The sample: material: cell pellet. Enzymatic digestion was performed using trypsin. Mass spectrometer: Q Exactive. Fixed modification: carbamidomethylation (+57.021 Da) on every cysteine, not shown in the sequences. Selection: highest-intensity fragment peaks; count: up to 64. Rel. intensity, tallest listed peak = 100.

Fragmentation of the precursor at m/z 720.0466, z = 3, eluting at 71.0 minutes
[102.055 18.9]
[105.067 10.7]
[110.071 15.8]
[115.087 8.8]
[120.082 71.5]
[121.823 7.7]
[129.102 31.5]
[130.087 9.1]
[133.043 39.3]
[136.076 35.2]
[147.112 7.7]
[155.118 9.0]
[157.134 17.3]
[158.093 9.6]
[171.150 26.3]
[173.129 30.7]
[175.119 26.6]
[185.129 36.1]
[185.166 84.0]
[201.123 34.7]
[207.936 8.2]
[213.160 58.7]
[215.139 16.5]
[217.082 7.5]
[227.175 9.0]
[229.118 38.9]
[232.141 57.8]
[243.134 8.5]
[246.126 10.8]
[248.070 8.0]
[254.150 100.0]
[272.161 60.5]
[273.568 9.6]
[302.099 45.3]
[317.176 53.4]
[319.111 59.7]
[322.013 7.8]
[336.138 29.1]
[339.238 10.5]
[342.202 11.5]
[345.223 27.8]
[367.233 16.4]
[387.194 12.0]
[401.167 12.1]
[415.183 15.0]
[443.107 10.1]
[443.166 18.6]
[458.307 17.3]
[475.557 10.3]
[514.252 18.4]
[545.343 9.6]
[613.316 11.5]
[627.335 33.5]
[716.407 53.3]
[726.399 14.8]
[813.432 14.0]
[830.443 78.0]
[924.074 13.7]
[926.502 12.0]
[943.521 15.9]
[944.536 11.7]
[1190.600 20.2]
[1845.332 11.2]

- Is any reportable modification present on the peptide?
  No reportable modification.

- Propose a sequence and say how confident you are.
  1) LVADDLVEISCLNGNSLIGR (very high)

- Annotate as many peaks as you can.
  175.119 is y1, 232.141 is y2, 345.223 is y3, 458.307 is y4, 545.343 is y5, 716.407 is y7, 830.443 is y8, 943.521 is y9, 1190.600 is y11, 213.160 is b2, 514.252 is b5, 627.335 is b6, 726.399 is b7, 158.093 is y1-17, 813.432 is y8-17, 926.502 is y9-17, 185.166 is a2, 302.099 is int ADD, 342.202 is int LVE, 401.167 is int VADD, 415.183 is int ADDL, 102.055 is imm(E), 133.043 is imm(C(cam))

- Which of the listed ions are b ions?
  b2, b5, b6 and b7.